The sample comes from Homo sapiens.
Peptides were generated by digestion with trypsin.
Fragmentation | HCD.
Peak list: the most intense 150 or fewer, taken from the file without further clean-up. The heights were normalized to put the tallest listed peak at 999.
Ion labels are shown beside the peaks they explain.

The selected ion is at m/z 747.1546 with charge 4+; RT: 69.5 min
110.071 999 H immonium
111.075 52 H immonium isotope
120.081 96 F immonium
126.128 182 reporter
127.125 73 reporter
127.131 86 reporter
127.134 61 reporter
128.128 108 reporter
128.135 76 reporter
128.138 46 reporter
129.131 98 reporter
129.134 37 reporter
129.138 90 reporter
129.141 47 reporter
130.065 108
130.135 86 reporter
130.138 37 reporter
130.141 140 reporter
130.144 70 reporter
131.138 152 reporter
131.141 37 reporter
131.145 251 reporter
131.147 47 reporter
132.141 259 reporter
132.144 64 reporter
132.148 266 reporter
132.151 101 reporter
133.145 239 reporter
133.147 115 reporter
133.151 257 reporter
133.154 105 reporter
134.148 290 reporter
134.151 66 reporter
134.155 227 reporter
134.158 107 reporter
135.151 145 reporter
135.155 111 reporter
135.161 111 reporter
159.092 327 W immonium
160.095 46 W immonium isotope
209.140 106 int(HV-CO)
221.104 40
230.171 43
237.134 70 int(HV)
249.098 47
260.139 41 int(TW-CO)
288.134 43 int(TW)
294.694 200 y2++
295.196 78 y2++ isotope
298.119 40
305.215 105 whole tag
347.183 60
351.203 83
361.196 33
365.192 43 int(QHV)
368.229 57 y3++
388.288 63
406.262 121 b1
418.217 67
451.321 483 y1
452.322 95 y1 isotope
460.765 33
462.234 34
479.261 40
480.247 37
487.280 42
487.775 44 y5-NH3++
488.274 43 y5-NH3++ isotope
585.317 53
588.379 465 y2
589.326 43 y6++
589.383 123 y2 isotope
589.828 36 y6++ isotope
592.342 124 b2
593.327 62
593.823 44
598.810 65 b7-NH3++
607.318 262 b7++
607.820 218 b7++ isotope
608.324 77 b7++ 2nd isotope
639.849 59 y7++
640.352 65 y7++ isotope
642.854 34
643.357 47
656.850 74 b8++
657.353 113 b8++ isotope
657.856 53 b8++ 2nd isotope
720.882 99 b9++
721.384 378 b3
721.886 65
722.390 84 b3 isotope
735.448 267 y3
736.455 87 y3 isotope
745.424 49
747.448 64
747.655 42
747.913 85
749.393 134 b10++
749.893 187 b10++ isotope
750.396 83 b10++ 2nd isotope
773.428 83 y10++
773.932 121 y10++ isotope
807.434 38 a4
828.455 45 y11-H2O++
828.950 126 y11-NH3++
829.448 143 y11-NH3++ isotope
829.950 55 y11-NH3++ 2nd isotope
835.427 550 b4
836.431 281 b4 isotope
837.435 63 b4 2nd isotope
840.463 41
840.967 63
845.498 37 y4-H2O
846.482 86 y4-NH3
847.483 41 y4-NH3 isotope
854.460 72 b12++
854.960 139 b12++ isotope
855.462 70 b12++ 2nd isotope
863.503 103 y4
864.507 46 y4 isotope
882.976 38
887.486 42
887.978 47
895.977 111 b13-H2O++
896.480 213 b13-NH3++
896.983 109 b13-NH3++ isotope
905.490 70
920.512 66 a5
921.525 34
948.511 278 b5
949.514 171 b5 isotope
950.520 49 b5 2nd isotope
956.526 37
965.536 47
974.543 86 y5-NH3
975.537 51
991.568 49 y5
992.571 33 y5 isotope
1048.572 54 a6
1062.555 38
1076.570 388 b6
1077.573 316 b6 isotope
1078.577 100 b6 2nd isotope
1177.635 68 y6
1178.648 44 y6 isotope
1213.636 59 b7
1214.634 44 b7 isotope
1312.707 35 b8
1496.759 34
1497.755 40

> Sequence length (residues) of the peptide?
Length: 19 residues.

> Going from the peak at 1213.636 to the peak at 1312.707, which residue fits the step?
The gap equals 99.071 and corresponds to valine (V), which has a residue mass of 99.068.

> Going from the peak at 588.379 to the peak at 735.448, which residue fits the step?
Subtraction gives 147.069, which matches the residue mass of phenylalanine (F) (147.068).

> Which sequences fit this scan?
[+304.2071]-TWENIQHVQGPLTWQQFHK[+304.2071]
Chance of being right: 0.99